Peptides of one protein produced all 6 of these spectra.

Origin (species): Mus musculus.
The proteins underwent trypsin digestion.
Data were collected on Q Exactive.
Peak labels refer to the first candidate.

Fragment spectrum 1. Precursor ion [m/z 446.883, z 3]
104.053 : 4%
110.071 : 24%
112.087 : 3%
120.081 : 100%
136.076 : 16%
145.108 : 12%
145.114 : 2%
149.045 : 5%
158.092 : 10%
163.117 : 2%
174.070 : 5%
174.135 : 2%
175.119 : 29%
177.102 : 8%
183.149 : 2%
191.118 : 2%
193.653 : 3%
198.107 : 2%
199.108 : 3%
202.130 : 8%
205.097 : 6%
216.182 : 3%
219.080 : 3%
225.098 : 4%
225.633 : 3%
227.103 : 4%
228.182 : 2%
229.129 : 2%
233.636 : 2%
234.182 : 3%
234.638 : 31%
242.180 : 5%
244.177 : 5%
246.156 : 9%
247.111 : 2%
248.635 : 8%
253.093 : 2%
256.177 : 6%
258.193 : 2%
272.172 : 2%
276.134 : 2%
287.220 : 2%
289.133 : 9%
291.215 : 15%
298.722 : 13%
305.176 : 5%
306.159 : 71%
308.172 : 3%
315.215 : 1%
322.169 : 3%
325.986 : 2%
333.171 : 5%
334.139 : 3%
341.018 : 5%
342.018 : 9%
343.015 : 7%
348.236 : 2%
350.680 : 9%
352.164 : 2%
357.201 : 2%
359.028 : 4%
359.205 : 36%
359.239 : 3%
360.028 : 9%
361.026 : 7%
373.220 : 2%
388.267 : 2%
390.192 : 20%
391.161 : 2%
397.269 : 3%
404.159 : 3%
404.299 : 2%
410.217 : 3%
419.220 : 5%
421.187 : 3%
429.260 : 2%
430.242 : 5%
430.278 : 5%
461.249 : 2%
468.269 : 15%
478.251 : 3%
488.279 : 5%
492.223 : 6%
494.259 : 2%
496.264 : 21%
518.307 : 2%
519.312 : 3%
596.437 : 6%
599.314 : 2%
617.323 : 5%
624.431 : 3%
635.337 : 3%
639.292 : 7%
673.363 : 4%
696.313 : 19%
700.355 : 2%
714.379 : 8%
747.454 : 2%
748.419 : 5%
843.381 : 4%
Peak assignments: {"imm F": 120.081, "y2": 306.159, "b2": 359.205, "y1": 175.119, "imm H": 110.071, "b3": 496.264, "y6": 696.313, "a3": 468.269, "intact tag": 145.108, "y1-NH3": 158.092, "b5^2": 350.680, "y2-NH3": 289.133, "FG-CO internal": 177.102, "b3^2": 248.635, "y5": 639.292, "y4": 492.223, "FG internal": 205.097, "b1": 244.177, "DH-CO internal": 225.098, "y7": 843.381, "imm M": 104.053, "y3": 421.187, "FAD internal": 334.139, "a1": 216.182, "b4^2": 322.169, "b3-H2O": 478.251, "imm R-NH3": 112.087, "y3-NH3": 404.159, "GFAD internal": 391.161, "b5": 700.355, "GFA internal": 276.134, "DH internal": 253.093, "FGF internal": 352.164}
Plausible peptides:
#1 [+144.1021]-VDHFGFADMR	confident

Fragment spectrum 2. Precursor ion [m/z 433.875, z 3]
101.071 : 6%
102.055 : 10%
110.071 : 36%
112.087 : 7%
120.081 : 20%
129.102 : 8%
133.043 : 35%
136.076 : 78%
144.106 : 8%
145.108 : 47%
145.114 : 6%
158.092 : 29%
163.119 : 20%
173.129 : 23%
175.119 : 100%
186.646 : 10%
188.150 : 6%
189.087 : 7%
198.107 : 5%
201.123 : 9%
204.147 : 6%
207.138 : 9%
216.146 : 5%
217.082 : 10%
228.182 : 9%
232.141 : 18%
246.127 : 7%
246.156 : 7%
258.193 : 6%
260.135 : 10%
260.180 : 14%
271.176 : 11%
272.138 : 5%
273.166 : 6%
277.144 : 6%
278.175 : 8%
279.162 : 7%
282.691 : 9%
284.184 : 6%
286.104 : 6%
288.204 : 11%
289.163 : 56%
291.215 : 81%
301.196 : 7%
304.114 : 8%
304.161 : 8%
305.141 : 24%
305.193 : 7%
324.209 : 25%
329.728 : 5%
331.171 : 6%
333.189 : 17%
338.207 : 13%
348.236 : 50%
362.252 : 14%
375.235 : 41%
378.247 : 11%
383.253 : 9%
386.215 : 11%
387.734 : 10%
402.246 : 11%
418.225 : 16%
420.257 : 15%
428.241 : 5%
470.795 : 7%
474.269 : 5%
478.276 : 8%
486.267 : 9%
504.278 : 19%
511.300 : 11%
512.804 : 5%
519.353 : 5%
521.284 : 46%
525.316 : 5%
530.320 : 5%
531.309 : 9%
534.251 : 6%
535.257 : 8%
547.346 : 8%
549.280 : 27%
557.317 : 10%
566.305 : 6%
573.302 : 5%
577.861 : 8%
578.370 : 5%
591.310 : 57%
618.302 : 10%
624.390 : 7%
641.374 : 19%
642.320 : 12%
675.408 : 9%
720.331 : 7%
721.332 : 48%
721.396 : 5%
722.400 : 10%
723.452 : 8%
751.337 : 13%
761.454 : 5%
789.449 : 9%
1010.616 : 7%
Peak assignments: {"y1": 175.119, "imm Y": 136.076, "y5": 591.310, "b2": 289.163, "intact tag": 145.108, "a4": 521.284, "y3": 375.235, "imm C(cam)": 133.043, "y1-NH3": 158.092, "b4": 549.280, "y4": 504.278, "b1": 232.141, "y6": 751.337, "y2": 288.204, "y2-NH3": 271.176, "b3": 386.215, "imm E": 102.055, "y4-H2O": 486.267, "SES internal": 304.114, "imm R-NH3": 112.087, "a1": 204.147, "SES-H2O internal": 286.104, "y5-H2O": 573.302}
Plausible peptides:
#1 [+144.1021]-SGPYC[+57.0215]SESIR	confident

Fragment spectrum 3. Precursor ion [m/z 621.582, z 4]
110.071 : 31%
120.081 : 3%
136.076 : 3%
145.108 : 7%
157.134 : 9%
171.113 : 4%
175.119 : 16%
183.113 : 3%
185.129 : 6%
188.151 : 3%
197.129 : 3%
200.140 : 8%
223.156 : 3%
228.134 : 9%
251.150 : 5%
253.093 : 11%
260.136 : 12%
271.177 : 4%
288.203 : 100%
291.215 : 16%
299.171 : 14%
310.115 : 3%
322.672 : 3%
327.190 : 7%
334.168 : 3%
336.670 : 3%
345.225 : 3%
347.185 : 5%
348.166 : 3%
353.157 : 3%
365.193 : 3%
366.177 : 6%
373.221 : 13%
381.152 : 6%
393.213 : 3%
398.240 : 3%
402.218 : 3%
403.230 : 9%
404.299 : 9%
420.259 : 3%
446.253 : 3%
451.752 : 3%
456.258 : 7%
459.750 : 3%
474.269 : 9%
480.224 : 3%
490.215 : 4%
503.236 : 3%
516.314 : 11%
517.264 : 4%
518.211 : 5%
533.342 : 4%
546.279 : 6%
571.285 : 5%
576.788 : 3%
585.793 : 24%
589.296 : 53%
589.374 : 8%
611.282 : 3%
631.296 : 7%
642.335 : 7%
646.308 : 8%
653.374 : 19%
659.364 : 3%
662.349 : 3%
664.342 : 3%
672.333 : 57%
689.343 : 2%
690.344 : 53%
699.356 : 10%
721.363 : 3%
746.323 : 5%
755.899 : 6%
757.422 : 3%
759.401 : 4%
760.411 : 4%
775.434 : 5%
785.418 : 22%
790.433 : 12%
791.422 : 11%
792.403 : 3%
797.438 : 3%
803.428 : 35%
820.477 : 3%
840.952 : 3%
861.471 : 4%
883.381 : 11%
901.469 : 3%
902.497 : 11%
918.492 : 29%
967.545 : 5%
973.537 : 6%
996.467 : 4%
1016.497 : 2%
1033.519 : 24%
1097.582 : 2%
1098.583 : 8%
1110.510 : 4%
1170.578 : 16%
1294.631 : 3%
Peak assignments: {"y2": 288.203, "b5-H2O": 672.333, "b4": 589.296, "b5": 690.344, "b6": 803.428, "imm H": 110.071, "y8": 918.492, "y10^2": 585.793, "y9": 1033.519, "b6-H2O": 785.418, "y5": 653.374, "y10": 1170.578, "y1": 175.119, "AIN internal": 299.171, "b2": 373.221, "b1": 260.136, "y6": 790.433, "b7": 902.497, "y4": 516.314, "y14^2": 791.422, "HD internal": 253.093, "y12^2": 699.356, "AI-CO internal": 157.134, "IN internal": 228.134, "b3": 474.269, "y3": 403.230, "IN-CO internal": 200.140, "intact tag": 145.108, "y5^2": 327.190, "y11^2": 642.335, "b3-H2O": 456.258, "b8": 973.537, "AI internal": 185.129, "IHD internal": 366.177, "HDGA internal": 381.152, "y13^2": 755.899, "IH internal": 251.150, "a6": 775.434, "b4-H2O": 571.285, "y9^2": 517.264, "y2-NH3": 271.177, "y7": 861.471, "VA internal": 171.113, "a2": 345.225, "HHLD internal": 503.236, "NIH internal": 365.193, "a5": 662.349, "y15^2": 840.952, "HDG internal": 310.115, "IH-CO internal": 223.156, "VAIN internal": 398.240, "y10-H2O^2": 576.788, "y8^2": 459.750, "NIHD internal": 480.224, "y8-NH3": 901.469, "y9-NH3": 1016.497}
Plausible peptides:
#1 [+144.1021]-DITDTLVAINIHDGAHHLDLR	confident

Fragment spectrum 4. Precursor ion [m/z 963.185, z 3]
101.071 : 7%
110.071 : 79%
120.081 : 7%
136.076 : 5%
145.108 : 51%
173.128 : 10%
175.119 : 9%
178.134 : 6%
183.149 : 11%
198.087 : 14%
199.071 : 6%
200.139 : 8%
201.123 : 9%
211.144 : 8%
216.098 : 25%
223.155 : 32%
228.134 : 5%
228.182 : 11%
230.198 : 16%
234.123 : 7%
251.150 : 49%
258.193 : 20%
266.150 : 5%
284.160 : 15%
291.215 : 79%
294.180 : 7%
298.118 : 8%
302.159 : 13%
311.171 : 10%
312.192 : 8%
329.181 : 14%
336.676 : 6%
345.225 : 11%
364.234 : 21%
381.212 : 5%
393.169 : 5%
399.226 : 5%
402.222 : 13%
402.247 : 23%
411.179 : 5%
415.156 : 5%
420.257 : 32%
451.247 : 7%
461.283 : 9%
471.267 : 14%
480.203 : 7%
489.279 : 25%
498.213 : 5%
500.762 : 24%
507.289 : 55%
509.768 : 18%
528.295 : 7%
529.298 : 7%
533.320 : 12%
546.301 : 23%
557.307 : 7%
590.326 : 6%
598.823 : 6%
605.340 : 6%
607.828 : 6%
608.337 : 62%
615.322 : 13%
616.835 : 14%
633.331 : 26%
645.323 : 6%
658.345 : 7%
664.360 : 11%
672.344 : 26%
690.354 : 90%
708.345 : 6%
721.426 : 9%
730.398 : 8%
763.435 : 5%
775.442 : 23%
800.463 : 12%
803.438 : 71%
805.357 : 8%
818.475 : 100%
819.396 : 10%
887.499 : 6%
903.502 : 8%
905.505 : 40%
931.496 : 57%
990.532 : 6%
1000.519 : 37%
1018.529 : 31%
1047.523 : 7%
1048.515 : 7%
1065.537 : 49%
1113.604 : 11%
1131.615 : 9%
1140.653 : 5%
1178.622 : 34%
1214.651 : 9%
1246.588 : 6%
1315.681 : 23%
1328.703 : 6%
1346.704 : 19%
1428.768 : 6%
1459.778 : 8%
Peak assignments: {"y6": 818.475, "b7": 690.354, "imm H": 110.071, "y1": 291.215, "b8": 803.438, "y4": 608.337, "b9": 931.496, "y3": 507.289, "intact tag": 145.108, "LH internal": 251.150, "y8": 1065.537, "y7": 905.505, "b10-H2O": 1000.519, "y9": 1178.622, "LH-CO internal": 223.155, "y2": 420.257, "b10": 1018.529, "b6": 633.331, "b7-H2O": 672.344, "QS internal": 216.098, "b4": 489.279, "b5": 546.301, "a8": 775.442, "y10": 1315.681, "b3": 402.247, "ILH internal": 364.234, "b1": 258.193, "b13": 1346.704, "a1": 230.198, "QS-H2O internal": 198.087, "LQS internal": 329.181, "b4-H2O": 471.267, "b6-H2O": 615.322, "y6-H2O": 800.463, "PL-CO internal": 183.149, "b11-H2O": 1113.604, "b2": 345.225, "LQS-H2O internal": 311.171, "SL-CO internal": 173.128, "b11": 1131.615, "SL internal": 201.123, "b12-H2O": 1214.651, "a4": 461.283, "y5": 721.426, "PLT internal": 312.192, "b14": 1459.778, "NI-CO internal": 200.139, "PL internal": 211.144, "b17-NH3^2": 903.502, "y10^2": 658.345, "PLT-H2O internal": 294.180, "y8-NH3": 1048.515, "imm Q": 101.071, "y8-H2O": 1047.523, "b5-H2O": 528.295, "y11": 1428.768, "a6": 605.340, "y4-H2O": 590.326, "y7-H2O": 887.499, "b13-H2O": 1328.703, "a10": 990.532, "SPLT internal": 399.226, "HLC[+57.0215] internal": 411.179, "NI internal": 228.134, "HLC[+57.0215]S internal": 498.213}
Plausible peptides:
#1 [+144.1021]-LSGSGSGLQSLTNILHLC[+57.0215]SPLTSEK[+144.1021]	confident

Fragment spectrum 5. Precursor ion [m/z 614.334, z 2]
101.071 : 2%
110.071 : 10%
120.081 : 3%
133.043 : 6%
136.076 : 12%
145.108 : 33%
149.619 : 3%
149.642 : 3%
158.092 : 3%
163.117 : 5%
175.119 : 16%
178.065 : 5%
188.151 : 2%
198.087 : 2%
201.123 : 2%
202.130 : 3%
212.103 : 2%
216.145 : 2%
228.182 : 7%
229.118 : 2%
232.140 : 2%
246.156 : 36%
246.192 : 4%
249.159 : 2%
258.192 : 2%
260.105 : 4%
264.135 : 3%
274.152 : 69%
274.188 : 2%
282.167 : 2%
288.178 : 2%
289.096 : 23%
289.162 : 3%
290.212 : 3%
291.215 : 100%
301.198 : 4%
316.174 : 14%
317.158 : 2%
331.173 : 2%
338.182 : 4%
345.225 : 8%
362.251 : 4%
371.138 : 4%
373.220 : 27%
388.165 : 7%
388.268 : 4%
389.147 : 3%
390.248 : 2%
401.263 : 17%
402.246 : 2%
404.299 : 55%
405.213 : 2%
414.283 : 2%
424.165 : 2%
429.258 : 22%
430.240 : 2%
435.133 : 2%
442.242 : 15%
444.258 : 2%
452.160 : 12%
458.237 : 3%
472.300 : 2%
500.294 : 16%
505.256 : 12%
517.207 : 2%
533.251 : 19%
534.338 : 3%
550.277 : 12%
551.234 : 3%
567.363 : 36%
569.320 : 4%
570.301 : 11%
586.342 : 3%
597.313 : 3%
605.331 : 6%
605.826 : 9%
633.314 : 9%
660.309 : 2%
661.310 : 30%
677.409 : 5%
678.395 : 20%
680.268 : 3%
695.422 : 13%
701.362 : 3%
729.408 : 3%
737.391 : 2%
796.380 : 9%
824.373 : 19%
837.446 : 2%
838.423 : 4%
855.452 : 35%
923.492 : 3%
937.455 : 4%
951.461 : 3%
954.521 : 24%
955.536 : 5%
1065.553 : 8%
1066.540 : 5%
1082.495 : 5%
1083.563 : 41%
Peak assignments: {"y1": 291.215, "b1": 274.152, "y2": 404.299, "y3": 567.363, "a1": 246.156, "y5": 855.452, "intact tag": 145.108, "b4": 661.310, "b2": 373.220, "y6": 954.521, "C[+57.0215]Q internal": 289.096, "y4-NH3": 678.395, "b3": 533.251, "b5": 824.373, "y4": 695.422, "a3": 505.256, "imm Y": 136.076, "C[+57.0215]QY internal": 452.160, "a5": 796.380, "a4": 633.314, "precursor-NH3^2": 605.826, "a2": 345.225, "VC[+57.0215]Q internal": 388.165, "precursor-H2O^2": 605.331, "imm C(cam)": 133.043, "y4-H2O": 677.409, "b6": 937.455, "y5-NH3": 838.423, "VC[+57.0215] internal": 260.105, "imm Q": 101.071, "y1-NH3": 274.188, "QYL internal": 405.213}
Plausible peptides:
#1 [+144.1021]-EVC[+57.0215]QYLK[+144.1021]	confident

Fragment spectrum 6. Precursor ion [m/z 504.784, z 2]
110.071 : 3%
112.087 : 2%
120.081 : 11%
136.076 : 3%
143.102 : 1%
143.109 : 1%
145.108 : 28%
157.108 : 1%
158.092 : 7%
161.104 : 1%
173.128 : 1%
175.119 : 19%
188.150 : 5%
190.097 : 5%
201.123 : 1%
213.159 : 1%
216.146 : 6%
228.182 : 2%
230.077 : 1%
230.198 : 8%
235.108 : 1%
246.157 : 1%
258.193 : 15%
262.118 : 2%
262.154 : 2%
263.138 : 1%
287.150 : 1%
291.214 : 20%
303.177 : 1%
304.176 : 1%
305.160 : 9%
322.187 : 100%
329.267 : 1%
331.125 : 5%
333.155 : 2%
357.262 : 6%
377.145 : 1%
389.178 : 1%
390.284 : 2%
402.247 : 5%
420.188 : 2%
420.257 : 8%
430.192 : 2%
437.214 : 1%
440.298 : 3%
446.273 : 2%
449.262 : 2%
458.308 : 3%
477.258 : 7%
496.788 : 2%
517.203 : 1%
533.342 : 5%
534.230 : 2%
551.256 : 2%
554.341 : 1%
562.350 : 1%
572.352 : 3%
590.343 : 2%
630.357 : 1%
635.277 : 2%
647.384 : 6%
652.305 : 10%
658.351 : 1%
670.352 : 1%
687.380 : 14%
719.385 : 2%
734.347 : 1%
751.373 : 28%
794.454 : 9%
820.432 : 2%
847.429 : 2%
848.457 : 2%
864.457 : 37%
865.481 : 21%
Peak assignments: {"y2": 322.187, "intact tag": 145.108, "y6": 751.373, "y1": 175.119, "b1": 258.193, "b5": 687.380, "imm F": 120.081, "y5": 652.305, "y2-NH3": 305.160, "a1": 230.198, "y1-NH3": 158.092, "b2": 357.262, "TND internal": 331.125, "b3-H2O": 440.298, "b4": 572.352, "b3": 458.308, "y5-NH3": 635.277, "y4-NH3": 534.230, "y4": 551.256, "VTND internal": 430.192, "y3-NH3": 420.188, "imm R-NH3": 112.087, "y6-NH3": 734.347, "ND internal": 230.077, "b4-H2O": 554.341, "y2-H2O": 304.176, "VT-CO internal": 173.128, "VT internal": 201.123, "y3": 437.214, "NDF internal": 377.145, "y1-H2O": 157.108, "a2": 329.267, "b5-NH3": 670.352}
Plausible peptides:
#1 [+144.1021]-IVTNDFR	confident

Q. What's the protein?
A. Lysosomal Pro-X carboxypeptidase (Prcp, Q7TMR0).

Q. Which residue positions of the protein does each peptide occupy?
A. VDHFGFADMR (55-64), IVTNDFR (219-225), SGPYCSESIR (227-236), LSGSGSGLQSLTNILHLCSPLTSEK (245-269), EVCQYLK (306-312), DITDTLVAINIHDGAHHLDLR (438-458).

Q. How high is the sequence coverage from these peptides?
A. Of 491 residues, they cover 80 (16%).